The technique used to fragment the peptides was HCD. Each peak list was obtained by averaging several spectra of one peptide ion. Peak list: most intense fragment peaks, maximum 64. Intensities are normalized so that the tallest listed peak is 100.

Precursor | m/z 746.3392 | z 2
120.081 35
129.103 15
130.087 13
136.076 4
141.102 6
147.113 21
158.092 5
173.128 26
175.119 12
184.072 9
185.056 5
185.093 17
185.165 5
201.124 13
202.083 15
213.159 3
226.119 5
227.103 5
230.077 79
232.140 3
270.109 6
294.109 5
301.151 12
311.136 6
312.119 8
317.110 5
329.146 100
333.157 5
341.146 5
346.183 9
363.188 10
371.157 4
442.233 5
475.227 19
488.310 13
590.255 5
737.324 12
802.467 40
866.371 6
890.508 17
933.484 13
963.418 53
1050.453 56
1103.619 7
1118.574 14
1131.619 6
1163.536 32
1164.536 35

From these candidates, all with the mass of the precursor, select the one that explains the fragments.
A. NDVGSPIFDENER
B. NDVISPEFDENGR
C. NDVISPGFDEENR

B.

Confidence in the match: high, 99%
Explained peaks: [(120.081, "Imm-F"), (158.092, "y1-NH3"), (173.128, "IS-CO internal"), (175.119, "y1"), (185.093, "SP internal"), (185.165, "VI-CO internal"), (201.124, "IS internal"), (202.083, "a2"), (213.159, "VI internal"), (227.103, "PE internal"), (230.077, "b2"), (232.140, "y2"), (301.151, "a3"), (311.136, "b3-H2O"), (312.119, "b3-NH3"), (329.146, "b3"), (346.183, "y3"), (442.233, "b4"), (475.227, "y4"), (590.255, "y5"), (737.324, "y6"), (866.371, "y7"), (963.418, "y8"), (1050.453, "y9"), (1163.536, "y10"), (1164.536, "y10 13C")]